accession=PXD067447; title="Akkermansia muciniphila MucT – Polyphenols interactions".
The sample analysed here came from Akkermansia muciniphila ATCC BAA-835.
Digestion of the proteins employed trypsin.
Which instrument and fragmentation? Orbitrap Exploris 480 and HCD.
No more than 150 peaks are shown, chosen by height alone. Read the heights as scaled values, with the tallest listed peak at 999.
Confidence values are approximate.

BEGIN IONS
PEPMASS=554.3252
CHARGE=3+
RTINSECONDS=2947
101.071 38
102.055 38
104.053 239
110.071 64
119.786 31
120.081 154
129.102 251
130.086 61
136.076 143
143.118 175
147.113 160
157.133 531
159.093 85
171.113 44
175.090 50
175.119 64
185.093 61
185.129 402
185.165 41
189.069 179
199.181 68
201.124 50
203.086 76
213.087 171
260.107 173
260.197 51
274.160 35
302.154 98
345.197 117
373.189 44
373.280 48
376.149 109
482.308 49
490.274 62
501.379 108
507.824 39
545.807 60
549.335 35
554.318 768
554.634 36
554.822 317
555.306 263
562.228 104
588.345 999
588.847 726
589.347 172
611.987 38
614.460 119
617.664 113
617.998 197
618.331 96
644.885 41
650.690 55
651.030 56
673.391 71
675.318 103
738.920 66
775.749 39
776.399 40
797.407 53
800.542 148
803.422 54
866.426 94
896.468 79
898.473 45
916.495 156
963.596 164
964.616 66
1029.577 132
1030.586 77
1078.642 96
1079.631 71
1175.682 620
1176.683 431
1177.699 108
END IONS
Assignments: 147.113 y1 | 260.197 y2 | 373.280 y3 | 501.379 y4 | 614.460 y5 | 800.542 y6 | 963.596 y7 | 482.308 y7++ | 1078.642 y8 | 1175.682 y9 | 588.345 y9++ | 644.885 y10++ | 673.391 y11++ | 738.920 y12++ | 185.129 b2 | 373.189 b4 | 129.102 y1-H2O | 130.086 y1-NH3 | 157.133 a2 | 345.197 a4 | 554.318 prec+++ | 143.118 int(GI-CO) | 171.113 int(GI) | 175.090 int(AM-CO) | 185.093 int(PD-CO) | 189.069 int(MG) | 203.086 int(AM) | 213.087 int(PD) | 260.107 int(AMG) | 302.154 int(MGI) | 376.149 int(PDY) | 562.228 int(PDYW) | 675.318 int(PDYWI) | 104.053 imm M | 136.076 imm Y | 159.093 imm W | 588.847 y9++ isotope | 589.347 y9++ 2nd isotope | 1176.683 y9 isotope
Top hit: LAMGIPDYWIKLLK
Reliability: 99%
PTMs: none
Molecular formula: C81H129N17O18S
Mass error: +6.9 ppm
Cleavages seen: 12 of 13
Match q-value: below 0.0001
Protein: 1,4-alpha-glucan branching enzyme (Amuc_1751, B2UML3)